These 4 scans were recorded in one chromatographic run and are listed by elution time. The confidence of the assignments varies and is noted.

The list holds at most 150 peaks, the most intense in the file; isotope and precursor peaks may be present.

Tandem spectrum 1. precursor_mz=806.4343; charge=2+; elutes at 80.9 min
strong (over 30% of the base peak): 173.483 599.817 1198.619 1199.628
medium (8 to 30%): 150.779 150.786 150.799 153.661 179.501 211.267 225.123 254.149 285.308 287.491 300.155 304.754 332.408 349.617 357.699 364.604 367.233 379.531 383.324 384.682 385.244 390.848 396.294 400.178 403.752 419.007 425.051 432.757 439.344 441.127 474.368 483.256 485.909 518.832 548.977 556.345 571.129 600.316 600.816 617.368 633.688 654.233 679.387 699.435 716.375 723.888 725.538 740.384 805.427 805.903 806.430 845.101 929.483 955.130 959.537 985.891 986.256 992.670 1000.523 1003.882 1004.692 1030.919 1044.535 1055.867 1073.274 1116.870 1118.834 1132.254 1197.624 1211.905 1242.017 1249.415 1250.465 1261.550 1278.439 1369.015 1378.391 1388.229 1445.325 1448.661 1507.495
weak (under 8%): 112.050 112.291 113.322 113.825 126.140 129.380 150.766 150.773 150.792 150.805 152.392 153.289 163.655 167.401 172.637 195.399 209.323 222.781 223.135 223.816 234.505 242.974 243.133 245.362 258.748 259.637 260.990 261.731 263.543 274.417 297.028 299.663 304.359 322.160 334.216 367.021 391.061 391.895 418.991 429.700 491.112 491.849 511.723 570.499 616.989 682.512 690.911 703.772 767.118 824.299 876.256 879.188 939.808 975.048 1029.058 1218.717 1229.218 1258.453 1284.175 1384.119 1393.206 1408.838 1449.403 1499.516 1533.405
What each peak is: y6 (556.345), y7 (716.375), y9 (929.483), y10 (1000.523), y12 (1198.619), y12(2+) (599.817), b2 (243.133), b3 (300.155), b2-18 (225.123), y12(2+) 13C (600.316), y12(2+) 13C2 (600.816), y12 13C (1199.628)
Proposed sequence: ELGIPTANVC(cam)PAAVAK isolated at M+1
Conf.: probable
Competing matches: none
Calculated monoisotopic mass: 1609.8498 Da | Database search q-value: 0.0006 | Organism: Chlamydomonas reinhardtii

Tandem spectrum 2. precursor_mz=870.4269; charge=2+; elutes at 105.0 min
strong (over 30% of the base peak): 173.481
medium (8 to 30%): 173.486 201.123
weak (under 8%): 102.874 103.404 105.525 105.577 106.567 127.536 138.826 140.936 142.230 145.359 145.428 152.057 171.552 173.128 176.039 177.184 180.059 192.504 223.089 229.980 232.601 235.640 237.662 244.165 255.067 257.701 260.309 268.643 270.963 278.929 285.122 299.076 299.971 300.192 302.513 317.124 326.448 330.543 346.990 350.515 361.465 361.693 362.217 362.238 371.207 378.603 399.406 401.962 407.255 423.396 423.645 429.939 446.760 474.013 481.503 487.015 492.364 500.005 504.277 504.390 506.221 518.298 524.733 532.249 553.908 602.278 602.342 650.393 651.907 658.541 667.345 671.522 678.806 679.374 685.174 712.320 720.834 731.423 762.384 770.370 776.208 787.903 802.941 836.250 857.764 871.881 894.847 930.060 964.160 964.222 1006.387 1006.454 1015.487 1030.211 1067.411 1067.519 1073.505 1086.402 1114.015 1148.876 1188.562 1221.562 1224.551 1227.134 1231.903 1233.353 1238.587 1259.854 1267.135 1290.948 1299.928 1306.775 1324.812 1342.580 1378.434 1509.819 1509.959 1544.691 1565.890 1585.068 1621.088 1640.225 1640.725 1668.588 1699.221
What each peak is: y2 (244.165), y5 (667.345), y9 (1067.519), y11 (1238.587), y12(2+) (720.834), b2 (201.123), b3 (300.192), b10 (1073.505), y11-17 (1221.562), y12-17(2+) (712.320), a2 (173.128)
Proposed sequence: TVVW(ox)NGPM(ox)GVFEFPK
Conf.: outside chance
Competing matches: none

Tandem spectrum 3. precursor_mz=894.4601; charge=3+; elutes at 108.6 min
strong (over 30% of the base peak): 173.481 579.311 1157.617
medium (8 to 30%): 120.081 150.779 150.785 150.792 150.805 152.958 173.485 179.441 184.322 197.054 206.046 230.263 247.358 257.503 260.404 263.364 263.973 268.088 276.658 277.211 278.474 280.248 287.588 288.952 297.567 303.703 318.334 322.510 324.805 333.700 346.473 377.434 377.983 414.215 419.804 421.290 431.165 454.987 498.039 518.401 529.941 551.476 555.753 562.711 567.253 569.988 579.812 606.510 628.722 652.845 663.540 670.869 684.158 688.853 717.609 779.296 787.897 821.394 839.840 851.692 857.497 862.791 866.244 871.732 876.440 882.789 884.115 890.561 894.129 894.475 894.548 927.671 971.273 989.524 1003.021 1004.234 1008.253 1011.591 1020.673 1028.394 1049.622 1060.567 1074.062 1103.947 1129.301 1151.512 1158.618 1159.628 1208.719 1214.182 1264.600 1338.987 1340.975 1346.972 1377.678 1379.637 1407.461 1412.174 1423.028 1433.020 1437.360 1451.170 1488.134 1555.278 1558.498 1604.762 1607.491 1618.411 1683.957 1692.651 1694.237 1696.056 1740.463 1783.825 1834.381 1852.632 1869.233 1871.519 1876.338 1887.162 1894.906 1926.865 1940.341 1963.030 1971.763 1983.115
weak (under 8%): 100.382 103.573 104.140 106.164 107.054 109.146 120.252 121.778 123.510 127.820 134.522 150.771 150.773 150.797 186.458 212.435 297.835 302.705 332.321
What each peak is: y8 (876.440), y9 (989.524), y10 (1060.567), y11 (1157.617), y11(2+) (579.311), y12(2+) (652.845), b6 (821.394), b10 (1151.512), b11 (1264.600), b12 (1377.678), b10-18(2+) (567.253), b14-17 (1604.762), Imm-F (120.081), y11(2+) 13C (579.812), y11 13C (1158.618), y11 13C2 (1159.628)
Proposed sequence: RLYEMQAN(deam)GSLLFPAINVNDSVTK
Conf.: probable
Competing matches: none
Calculated monoisotopic mass: 2680.3531 Da | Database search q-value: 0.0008 | Organism: Chlamydomonas reinhardtii

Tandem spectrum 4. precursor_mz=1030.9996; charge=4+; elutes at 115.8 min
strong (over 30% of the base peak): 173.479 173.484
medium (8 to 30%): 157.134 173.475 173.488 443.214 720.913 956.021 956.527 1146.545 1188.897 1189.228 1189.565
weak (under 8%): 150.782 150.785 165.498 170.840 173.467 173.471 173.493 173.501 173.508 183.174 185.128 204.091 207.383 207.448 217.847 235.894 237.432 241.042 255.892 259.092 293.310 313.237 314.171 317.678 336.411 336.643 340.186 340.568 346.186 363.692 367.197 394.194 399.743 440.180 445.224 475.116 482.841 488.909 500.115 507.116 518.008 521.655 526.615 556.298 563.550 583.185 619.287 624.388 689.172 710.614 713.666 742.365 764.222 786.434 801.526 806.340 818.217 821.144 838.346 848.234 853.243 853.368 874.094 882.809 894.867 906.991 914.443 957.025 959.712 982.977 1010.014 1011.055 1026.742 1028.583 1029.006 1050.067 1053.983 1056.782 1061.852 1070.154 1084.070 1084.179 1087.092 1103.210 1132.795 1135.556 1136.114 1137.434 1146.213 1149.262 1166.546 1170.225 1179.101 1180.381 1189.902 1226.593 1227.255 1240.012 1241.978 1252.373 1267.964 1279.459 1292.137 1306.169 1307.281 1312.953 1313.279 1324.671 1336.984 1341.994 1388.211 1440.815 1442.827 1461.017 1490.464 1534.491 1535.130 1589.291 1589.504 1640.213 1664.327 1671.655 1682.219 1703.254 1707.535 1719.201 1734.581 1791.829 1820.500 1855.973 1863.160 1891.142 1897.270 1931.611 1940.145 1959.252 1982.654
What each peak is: y3 (367.197), y13 (1440.815), y13(2+) (720.913), y14(2+) (786.434), y17(2+) (956.021), y21(2+) (1179.101), y24(2+) (1324.671), y31(3+) (1146.213), y33(3+) (1188.897), y34(3+) (1226.593), b2 (185.128), b3 (314.171), b4 (443.214), b5 (556.298), a2 (157.134), y17(2+) 13C (956.527), y17(2+) 13C2 (957.025), y31(3+) 13C (1146.545), y33(3+) 13C (1189.228), y33(3+) 13C2 (1189.565), y33(3+) 13C3 (1189.902)
Proposed sequence: ALEEIGAGDQGHM(ox)FGYATDETPELMPLTHVLATQLGYK isolated at M+1
Conf.: probable
Competing matches: none
Calculated monoisotopic mass: 4118.9605 Da | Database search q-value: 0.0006 | Organism: Chlamydomonas reinhardtii

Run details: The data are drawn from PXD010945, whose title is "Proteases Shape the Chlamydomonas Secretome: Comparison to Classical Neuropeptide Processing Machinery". Sample organism: Chlamydomonas reinhardtii. Recorded for this sample: material: soluble secretome of mating gametes; extract: SDS-PAGE gel slice, tryptic digest. Cleavage enzyme: trypsin. Which instrument and fragmentation? Orbitrap Fusion and HCD.